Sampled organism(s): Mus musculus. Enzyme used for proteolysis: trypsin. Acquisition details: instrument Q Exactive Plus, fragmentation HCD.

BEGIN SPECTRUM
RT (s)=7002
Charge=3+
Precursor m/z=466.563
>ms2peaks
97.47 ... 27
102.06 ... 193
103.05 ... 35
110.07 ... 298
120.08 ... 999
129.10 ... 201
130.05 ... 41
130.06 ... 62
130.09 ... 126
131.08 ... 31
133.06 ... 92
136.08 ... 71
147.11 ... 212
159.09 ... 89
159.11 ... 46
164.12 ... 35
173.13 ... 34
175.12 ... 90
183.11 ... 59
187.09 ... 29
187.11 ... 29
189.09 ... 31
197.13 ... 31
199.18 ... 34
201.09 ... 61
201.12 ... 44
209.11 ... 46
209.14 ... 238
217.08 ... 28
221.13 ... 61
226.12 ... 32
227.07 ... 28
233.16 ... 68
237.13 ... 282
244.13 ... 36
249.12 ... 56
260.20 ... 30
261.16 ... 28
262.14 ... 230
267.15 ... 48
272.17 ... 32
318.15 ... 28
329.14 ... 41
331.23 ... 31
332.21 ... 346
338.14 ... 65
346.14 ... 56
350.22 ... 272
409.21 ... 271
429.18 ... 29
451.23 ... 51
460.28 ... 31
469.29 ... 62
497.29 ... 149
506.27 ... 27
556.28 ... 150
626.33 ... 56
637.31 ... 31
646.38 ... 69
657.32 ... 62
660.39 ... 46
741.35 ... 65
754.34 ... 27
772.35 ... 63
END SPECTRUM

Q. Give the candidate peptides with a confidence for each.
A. HVLFEDTFFDK
Match confidence: high

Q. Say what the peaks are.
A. [(102.06, "imm(E)"), (110.07, "imm(H)"), (120.08, "imm(F)"), (129.10, "y(1)-H2O"), (130.09, "y(1)-NH3"), (147.11, "y(1)"), (189.09, "internal DT-CO"), (209.14, "a(2)"), (217.08, "internal DT"), (221.13, "internal TF-CO"), (233.16, "internal LF-CO"), (237.13, "b(2)"), (244.13, "y(2)-H2O"), (249.12, "internal TF"), (261.16, "internal LF"), (262.14, "y(2)"), (332.21, "b(3)-H2O"), (350.22, "b(3)"), (409.21, "y(3)"), (469.29, "a(4)"), (497.29, "b(4)"), (556.28, "y(4)"), (626.33, "b(5)"), (657.32, "y(5)"), (741.35, "b(6)"), (754.34, "y(6)-H2O"), (772.35, "y(6)")]

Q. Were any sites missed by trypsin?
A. Count: 0.